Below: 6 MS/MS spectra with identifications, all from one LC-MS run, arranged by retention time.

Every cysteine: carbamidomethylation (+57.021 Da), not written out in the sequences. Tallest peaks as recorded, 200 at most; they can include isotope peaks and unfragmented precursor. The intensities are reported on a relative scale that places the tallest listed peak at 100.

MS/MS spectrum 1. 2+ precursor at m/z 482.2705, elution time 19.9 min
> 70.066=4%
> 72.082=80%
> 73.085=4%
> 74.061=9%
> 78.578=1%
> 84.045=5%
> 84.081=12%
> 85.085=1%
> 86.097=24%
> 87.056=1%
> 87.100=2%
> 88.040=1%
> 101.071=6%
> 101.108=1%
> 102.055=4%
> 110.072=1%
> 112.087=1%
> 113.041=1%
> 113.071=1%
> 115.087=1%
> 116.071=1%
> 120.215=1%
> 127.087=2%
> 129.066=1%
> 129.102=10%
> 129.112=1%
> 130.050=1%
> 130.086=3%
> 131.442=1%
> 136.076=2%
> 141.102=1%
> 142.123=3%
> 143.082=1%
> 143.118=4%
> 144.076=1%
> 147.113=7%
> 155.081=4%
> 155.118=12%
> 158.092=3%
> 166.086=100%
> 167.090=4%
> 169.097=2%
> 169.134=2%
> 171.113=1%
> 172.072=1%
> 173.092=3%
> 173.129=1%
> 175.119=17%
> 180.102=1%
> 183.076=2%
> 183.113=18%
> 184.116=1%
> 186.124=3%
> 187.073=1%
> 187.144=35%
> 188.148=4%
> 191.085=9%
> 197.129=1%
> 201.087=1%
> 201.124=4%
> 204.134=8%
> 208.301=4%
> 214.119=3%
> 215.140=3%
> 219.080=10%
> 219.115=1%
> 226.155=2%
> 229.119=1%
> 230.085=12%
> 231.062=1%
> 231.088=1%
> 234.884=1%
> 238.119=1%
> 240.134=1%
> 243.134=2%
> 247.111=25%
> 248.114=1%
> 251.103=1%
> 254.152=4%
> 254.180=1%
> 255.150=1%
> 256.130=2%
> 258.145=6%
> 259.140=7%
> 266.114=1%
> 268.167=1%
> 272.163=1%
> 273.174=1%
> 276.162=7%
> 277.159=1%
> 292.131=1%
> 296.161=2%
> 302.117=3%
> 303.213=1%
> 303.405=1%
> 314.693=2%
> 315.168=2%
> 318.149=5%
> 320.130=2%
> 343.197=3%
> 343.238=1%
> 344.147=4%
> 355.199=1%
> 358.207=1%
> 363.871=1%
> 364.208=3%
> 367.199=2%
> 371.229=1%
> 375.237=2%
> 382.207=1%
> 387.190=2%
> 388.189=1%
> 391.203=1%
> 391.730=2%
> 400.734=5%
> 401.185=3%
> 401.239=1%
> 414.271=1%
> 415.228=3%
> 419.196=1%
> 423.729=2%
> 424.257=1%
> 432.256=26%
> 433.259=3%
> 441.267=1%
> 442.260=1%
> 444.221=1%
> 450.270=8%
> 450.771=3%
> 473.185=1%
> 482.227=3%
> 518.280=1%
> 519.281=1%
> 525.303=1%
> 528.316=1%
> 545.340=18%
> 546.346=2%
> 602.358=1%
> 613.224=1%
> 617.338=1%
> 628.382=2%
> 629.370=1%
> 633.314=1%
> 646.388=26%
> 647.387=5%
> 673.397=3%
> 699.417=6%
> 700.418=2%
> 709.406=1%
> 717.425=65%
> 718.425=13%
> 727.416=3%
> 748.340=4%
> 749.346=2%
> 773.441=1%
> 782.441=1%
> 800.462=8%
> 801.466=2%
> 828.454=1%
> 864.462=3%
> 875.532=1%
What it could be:
1. VM[+15.9949]ATIGVTR | firm, 99%
PTMs: oxidation on M2
Formula: C40H74N12O13S
Bond coverage: 7 of 8
Fragment assignments:
imm(V) 72.08
y7 717.43
TI-CO internal 187.14
y4 432.26
y6 646.39
b2 247.11
imm(L/I) 86.10
y5 545.34
b2-CH4SO 183.11
y1 175.12
y7 13C 718.43
M[+15.9949]A internal 219.08
imm(T) 74.06
M[+15.9949]A-CO internal 191.09
parent-CH4SO++ 450.27
y8-CH4SO 800.46
y2-NH3 259.14
y7-H2O 699.42
GVT internal 258.15
y6 13C 647.39
b3 318.15
AT-H2O internal 155.08
TI-CO internal 13C 188.15
imm(V) 13C 73.09
IG-CO internal 143.12
b3-CH4SO 254.15
VT internal 201.12
y4 13C 433.26
parent-CH4SO++ 13C 450.77
y4-NH3 415.23
AT internal 173.09
M[+15.9949]AT-H2O internal 302.12
y8 864.46
b4-H2O 401.19
y1-NH3 158.09
TI internal 215.14
ATIG internal 343.20
y5 13C 546.35
M[+15.9949]AT internal 320.13
y6-H2O 628.38
y8-CH4SO 13C 801.47
y8-H2O++ 423.73
y3 375.24
y7-H2O 13C 700.42
y6-H2O++ 314.69
imm(L/I) 13C 87.10
imm(R-NH3) 112.09
VT-CO internal 173.13
b4-CH4SO 355.20
GVT-H2O internal 240.13
y5-NH3 528.32
TI-H2O internal 197.13
b2 13C 248.11
IG internal 171.11
y3-NH3 358.21
b6-CH4SO 525.30
TIGV internal 371.23
imm(R) 129.11
a4 391.20
b4 419.20
b2-CH4SO 13C 184.12
a2 219.12
y5++ 273.17

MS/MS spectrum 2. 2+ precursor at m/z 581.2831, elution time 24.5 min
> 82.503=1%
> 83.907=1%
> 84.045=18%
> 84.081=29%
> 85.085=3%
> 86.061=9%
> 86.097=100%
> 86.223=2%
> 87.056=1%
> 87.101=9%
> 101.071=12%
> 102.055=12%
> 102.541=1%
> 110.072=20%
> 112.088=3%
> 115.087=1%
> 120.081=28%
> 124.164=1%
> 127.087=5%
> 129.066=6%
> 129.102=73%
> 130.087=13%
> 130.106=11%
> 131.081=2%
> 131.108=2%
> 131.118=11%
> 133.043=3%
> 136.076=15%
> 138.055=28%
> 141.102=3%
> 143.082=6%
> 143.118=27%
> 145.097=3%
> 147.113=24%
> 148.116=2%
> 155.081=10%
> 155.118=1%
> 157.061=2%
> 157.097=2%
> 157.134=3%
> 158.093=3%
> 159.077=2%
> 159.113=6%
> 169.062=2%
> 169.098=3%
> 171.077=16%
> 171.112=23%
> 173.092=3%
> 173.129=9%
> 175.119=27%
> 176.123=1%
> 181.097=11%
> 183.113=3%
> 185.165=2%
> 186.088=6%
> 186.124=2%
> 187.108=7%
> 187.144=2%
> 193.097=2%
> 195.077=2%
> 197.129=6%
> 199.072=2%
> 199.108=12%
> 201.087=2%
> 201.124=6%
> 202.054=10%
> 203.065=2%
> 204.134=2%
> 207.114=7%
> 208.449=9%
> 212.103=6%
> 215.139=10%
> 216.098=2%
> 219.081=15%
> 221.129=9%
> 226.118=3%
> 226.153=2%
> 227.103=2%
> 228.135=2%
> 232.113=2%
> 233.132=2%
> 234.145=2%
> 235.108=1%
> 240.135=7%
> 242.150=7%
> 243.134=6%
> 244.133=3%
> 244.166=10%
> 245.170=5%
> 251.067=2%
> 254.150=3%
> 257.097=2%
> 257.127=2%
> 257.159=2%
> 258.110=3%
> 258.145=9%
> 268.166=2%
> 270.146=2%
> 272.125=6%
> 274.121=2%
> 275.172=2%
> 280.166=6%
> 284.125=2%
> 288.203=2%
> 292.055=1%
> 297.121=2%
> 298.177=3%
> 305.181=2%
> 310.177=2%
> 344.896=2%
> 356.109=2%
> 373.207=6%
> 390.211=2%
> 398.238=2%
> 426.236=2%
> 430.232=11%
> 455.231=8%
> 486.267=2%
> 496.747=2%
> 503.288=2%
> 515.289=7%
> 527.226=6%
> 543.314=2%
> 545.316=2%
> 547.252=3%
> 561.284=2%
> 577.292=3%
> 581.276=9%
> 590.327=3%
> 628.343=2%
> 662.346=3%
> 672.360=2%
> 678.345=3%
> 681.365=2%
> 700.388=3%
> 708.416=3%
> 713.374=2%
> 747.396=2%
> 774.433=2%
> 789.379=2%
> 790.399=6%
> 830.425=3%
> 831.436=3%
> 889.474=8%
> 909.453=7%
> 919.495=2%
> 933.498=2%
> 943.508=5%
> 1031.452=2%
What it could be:
1. AM[+15.9949]LSAELGPEK | good, 90%
PTMs: oxidation on M2
Formula: C49H84N12O18S
Bond coverage: 7 of 10
Taxon: Felis catus
Fragment assignments:
imm(L/I) 86.10
y1-H2O 129.10
imm(K-NH3) 84.08
y1 147.11
imm(E-H2O) 84.05
b2 219.08
y1-NH3 130.09
imm(E) 102.06
y1-H2O 13C 130.11
y4 430.23
b2-CH4SO 155.08
imm(L/I) 13C 87.10
y2-H2O 258.15
y3 373.21
y9 943.51
y8 830.43
y8 13C 831.44
imm(K-NH3) 13C 85.09
y5 543.31
b8 789.38
GPE internal 284.13
y1 13C 148.12
y6 672.36
y1-H2O 13C2 131.11
b5-CH4SO 426.24
b3-CH4SO 268.17

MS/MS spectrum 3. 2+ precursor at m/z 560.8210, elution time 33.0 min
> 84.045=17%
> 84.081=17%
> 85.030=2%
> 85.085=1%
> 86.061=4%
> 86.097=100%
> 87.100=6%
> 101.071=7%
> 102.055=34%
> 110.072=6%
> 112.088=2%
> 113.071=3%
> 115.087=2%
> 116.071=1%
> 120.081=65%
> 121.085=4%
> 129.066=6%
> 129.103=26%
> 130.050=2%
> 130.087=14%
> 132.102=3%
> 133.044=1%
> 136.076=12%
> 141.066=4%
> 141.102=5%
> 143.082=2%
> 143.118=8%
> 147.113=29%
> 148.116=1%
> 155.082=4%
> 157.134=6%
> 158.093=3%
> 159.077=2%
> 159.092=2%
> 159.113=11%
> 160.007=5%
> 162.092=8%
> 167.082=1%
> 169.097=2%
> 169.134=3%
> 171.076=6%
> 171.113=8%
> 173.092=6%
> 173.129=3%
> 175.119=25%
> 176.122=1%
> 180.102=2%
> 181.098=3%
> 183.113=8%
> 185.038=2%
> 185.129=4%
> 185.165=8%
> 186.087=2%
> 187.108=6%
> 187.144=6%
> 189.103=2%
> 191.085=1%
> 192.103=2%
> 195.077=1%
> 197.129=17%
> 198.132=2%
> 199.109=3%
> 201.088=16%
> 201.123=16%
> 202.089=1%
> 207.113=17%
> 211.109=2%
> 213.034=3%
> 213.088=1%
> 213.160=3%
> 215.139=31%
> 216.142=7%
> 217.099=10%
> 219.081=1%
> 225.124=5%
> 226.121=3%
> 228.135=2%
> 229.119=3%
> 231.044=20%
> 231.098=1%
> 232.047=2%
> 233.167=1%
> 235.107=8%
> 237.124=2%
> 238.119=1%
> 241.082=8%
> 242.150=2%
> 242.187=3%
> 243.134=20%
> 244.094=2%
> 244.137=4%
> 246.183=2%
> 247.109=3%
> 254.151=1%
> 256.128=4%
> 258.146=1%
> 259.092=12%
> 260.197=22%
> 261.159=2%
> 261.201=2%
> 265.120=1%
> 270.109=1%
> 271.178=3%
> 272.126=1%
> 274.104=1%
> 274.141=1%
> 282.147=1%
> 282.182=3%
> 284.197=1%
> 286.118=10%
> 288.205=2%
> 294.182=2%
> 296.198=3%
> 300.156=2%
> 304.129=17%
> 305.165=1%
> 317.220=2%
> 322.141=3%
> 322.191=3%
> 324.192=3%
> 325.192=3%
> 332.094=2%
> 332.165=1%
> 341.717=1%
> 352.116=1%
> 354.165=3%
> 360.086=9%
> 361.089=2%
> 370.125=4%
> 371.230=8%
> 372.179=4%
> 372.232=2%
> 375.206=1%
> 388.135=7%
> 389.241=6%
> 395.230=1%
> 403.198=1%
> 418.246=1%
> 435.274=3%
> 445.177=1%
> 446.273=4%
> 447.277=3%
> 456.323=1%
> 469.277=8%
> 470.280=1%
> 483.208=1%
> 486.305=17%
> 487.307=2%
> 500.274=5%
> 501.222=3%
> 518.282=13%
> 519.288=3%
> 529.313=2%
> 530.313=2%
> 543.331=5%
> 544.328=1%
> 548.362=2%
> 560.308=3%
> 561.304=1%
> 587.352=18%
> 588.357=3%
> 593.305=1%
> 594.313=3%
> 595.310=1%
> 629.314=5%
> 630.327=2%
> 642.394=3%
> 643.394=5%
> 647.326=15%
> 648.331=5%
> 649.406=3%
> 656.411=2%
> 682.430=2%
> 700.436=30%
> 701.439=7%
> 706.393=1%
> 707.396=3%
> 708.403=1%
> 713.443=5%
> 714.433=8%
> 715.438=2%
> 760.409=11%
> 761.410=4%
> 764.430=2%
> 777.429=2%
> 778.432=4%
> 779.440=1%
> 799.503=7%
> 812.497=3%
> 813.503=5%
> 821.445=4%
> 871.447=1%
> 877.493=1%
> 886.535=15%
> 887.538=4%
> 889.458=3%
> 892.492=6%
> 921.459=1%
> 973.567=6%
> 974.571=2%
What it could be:
1. FSSVLTPTLR | firm, 99%
PTMs: none
Formula: C51H85N13O15
Bond coverage: 8 of 9
Fragment assignments:
imm(L/I) 86.10
imm(F) 120.08
y6 700.44
y1 175.12
y5 587.35
a2 207.11
y4 486.31
b3-H2O 304.13
y8 886.54
b2-H2O 217.10
y4-NH3 469.28
b2 235.11
y7 799.50
y6 13C 701.44
imm(L/I) 13C 87.10
y9 973.57
imm(F) 13C 121.09
SSV-H2O internal 256.13
y8 13C 887.54
y1-NH3 158.09
y5 13C 588.36
y2-NH3 271.18
b3 322.14
y6-H2O 682.43
y9 13C 974.57
y4 13C 487.31
y5++ 294.18
y2 288.21
imm(R-NH3) 112.09
TPT internal 300.16
y4-NH3 13C 470.28
SSV internal 274.14
b4-H2O 403.20
y1 13C 176.12
TPT-H2O internal 282.15
y6-H2O++ 341.72
Looks chimeric with: ELVALM[+15.9949]SAIR (2+, m/z 559.82): b2 243.13, y4 446.27, y5 593.31, y6 706.39, y7 777.43

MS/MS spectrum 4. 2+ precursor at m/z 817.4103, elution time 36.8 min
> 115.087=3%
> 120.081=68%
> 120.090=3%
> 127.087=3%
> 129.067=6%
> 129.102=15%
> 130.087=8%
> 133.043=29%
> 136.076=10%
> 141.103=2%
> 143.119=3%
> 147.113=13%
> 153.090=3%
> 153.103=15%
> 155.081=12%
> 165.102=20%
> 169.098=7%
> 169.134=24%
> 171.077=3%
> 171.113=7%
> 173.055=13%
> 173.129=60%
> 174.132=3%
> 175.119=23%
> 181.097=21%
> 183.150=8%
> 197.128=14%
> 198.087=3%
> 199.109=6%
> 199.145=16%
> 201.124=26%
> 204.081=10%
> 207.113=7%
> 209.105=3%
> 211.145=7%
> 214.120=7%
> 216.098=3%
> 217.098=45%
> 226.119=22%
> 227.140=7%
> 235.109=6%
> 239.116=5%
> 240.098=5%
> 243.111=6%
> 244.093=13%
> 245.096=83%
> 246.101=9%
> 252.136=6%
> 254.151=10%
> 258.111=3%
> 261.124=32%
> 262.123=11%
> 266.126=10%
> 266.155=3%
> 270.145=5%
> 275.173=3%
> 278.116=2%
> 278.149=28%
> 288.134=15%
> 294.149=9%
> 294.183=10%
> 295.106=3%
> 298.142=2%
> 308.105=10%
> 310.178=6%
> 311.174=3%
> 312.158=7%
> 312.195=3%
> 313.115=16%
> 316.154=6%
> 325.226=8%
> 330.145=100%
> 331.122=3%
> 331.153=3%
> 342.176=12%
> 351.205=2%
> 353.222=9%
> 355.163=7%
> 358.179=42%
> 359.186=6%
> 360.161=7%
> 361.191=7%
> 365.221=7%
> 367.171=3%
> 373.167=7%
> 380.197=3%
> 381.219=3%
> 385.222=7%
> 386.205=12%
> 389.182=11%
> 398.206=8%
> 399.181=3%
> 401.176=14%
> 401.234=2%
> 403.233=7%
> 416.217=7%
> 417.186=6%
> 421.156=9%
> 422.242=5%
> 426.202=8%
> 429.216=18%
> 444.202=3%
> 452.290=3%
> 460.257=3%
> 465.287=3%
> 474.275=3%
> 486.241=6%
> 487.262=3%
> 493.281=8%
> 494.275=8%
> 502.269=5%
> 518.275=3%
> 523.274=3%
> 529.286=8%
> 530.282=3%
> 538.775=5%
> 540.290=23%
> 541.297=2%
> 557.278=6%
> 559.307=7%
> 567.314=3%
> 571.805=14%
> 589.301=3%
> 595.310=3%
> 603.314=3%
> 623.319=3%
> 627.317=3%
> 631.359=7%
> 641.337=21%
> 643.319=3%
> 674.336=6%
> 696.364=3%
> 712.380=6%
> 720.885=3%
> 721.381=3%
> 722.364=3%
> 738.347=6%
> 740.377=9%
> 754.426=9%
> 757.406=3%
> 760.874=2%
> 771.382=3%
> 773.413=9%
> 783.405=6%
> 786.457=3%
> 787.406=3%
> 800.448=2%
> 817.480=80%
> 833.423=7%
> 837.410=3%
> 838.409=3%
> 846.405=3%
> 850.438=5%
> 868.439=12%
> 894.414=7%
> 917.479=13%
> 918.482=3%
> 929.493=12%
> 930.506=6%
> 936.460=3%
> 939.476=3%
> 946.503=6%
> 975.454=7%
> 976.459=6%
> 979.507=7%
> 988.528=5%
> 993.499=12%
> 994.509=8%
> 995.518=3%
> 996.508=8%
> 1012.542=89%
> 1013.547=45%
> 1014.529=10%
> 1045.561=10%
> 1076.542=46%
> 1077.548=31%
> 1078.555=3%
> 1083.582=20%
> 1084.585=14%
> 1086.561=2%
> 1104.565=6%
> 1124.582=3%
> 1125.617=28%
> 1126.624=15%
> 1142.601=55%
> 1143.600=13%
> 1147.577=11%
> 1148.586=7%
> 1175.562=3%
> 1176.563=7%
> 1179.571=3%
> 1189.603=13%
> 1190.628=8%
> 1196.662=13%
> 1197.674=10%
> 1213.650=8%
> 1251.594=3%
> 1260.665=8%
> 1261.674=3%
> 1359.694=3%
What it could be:
1. [+42.0106]-AFCAPGAYLTHQQK | good, 90%
PTMs: acetylation on the N-terminus
Formula: C73H108N20O21S
Bond coverage: 13 of 13
Taxon: Felis catus
Fragment assignments:
imm(F) 120.08
y10 1142.60
b2 261.12
imm(C(cam)) 133.04
y4 540.29
y5 641.34
y1-H2O 129.10
y10++ 571.81
y1 147.11
y10 13C 1143.60
y7 917.48
y3-NH3 386.21
imm(Y) 136.08
y9 1045.56
y6 754.43
b3 421.16
y1-NH3 130.09
y11 1213.65
y3-H2O 385.22
y3 403.23
b9-H2O 975.45
b2-H2O 243.11
b9-H2O 13C 976.46
y8 988.53
y10-H2O 1124.58
y5-H2O 623.32
y9++ 523.27
y2 275.17
y7 13C 918.48
y4 13C 541.30
y13++ 760.87

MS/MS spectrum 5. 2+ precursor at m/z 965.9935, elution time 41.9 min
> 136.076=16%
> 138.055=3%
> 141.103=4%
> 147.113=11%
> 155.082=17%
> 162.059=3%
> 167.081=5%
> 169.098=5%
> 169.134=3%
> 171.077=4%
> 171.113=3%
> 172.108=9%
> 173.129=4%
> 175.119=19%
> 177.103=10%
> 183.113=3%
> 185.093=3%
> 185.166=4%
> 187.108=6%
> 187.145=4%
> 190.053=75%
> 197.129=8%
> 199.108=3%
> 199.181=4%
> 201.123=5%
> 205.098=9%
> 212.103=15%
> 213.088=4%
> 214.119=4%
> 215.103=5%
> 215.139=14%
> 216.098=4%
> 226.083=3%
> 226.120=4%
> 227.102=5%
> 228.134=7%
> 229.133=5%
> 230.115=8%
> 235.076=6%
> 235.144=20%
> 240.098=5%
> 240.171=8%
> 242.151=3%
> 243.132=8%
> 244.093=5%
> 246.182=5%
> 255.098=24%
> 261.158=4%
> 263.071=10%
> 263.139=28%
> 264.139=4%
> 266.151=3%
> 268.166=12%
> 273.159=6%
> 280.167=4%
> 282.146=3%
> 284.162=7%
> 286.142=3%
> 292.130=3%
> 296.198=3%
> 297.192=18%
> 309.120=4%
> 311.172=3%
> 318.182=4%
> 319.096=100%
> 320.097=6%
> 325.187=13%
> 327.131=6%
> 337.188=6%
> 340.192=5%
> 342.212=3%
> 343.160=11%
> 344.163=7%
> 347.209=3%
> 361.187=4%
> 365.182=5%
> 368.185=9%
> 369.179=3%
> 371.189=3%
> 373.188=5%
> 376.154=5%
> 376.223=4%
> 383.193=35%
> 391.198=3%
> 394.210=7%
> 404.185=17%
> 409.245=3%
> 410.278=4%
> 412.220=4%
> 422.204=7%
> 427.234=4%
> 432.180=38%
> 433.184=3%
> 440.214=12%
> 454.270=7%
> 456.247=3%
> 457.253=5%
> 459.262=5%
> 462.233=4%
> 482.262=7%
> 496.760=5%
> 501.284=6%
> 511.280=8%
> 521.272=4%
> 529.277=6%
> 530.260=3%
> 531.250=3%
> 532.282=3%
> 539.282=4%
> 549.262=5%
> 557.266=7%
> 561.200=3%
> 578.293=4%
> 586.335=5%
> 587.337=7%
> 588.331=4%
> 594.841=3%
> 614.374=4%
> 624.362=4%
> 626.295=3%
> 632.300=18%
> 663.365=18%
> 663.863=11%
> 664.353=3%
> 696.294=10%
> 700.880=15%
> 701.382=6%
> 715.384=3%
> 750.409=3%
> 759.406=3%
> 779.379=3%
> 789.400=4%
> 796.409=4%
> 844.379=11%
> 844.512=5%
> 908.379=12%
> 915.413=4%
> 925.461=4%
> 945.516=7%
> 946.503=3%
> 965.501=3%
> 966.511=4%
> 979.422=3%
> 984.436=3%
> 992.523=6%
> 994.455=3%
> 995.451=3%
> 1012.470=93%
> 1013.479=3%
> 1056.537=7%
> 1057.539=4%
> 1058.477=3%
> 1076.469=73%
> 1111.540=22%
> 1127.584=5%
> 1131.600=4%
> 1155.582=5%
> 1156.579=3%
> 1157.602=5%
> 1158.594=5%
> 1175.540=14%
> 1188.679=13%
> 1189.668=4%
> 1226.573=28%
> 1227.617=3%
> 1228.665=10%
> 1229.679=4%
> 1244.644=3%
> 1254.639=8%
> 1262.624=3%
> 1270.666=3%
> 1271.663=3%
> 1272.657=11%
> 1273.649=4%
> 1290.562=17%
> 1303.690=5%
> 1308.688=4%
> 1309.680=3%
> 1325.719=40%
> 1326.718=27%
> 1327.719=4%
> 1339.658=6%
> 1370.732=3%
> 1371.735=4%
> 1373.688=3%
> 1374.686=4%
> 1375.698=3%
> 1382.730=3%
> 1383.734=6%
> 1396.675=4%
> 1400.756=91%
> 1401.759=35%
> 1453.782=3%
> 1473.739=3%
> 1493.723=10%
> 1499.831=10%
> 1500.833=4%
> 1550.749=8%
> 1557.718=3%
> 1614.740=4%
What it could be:
1. [+42.0106]-M[+15.9949]ELVPDTSRPPLQYVK | firm, 99%
PTMs: acetylation on the N-terminus and oxidation on M1
Formula: C86H139N21O27S
Bond coverage: 9 of 15
Taxon: Felis catus
Fragment assignments:
b2 319.10
y12 1400.76
b1 190.05
b3 432.18
y12 13C 1401.76
b2-CH4SO 255.10
b11-H2O++ 632.30
a3 404.19
imm(Y) 136.08
y12++ 700.88
y10 1188.68
y1 147.11
b7 844.38
y13 1499.83
b3-CH4SO 368.19
PDTSR internal 557.27
y12++ 13C 701.38
y12-NH3 1383.73
b2 13C 320.10
y2 246.18
y13 13C 1500.83
y3 409.25
y10++ 594.84
QYV internal 391.20
y13++ 750.41
b3 13C 433.18
b4 531.25
a1 162.06
Looks chimeric with: GFIGPGIDVPAPDM[+15.9949]STGER (2+, m/z 966.48): y1 175.12, b2 205.10, b3 318.18, y4 462.23, b6 529.28, y5 549.26, y6 696.29, y8 908.38, y9 979.42, y10 1076.47, y11 1175.54, y12 1290.56, y15 1557.72, y16 1614.74

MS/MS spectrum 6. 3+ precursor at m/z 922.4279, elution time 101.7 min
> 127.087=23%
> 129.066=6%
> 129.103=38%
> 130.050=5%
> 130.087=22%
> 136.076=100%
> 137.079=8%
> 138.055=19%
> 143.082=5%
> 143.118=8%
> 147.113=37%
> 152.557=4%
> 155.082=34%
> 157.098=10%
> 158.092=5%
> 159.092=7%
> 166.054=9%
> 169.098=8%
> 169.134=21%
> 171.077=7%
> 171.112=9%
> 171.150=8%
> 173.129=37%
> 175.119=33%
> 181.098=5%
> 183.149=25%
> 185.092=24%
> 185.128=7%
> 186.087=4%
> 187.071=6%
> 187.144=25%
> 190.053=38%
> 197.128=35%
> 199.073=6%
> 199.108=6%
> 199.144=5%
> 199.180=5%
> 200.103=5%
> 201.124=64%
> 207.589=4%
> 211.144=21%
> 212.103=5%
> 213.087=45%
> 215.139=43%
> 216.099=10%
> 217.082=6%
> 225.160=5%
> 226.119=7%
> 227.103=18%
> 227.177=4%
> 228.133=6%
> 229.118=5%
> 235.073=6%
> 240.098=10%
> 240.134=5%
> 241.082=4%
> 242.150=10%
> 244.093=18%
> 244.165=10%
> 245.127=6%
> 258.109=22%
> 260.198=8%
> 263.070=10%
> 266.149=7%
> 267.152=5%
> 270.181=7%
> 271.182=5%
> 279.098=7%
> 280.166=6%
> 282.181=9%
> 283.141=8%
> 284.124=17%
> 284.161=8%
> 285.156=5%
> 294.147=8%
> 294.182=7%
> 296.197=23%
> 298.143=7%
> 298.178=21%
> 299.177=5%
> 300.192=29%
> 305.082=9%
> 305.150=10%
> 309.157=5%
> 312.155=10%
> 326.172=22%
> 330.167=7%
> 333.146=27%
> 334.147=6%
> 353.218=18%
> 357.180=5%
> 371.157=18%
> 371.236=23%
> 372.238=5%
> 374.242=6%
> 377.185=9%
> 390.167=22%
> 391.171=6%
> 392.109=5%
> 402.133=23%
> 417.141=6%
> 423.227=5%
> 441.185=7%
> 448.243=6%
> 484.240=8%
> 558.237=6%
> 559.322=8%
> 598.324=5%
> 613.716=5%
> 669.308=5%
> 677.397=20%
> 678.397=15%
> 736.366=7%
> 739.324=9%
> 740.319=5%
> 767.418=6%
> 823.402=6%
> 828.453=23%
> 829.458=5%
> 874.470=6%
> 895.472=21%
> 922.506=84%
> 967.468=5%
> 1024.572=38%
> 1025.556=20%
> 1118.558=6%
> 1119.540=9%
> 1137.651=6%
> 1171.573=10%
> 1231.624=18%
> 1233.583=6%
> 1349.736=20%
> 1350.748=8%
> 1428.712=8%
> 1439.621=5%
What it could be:
1. GPEPSGEDQQQALEQFEGAAHSTPVR | good, 90%
PTMs: none
Formula: C116H177N35O44
Bond coverage: 9 of 25
Taxon: Felis catus
Fragment assignments:
b2 155.08
y1 175.12
y3 371.24
a2 127.09
y9 895.47
b3 284.12
y11 1171.57
y5 559.32
y13 1428.71
y7 767.42
y5++ 280.17
y9++ 448.24
y4-NH3++ 228.13
y1-NH3 158.09
y3 13C 372.24

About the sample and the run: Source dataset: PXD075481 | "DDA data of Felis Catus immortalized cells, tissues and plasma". Species: Felis catus. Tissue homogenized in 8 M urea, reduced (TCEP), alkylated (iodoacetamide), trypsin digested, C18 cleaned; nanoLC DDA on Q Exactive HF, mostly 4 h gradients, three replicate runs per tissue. Experimental condition: material: brain tissue; health: healthy. The proteins underwent trypsin digestion. Fragmentation: HCD; instrument: Q Exactive HF.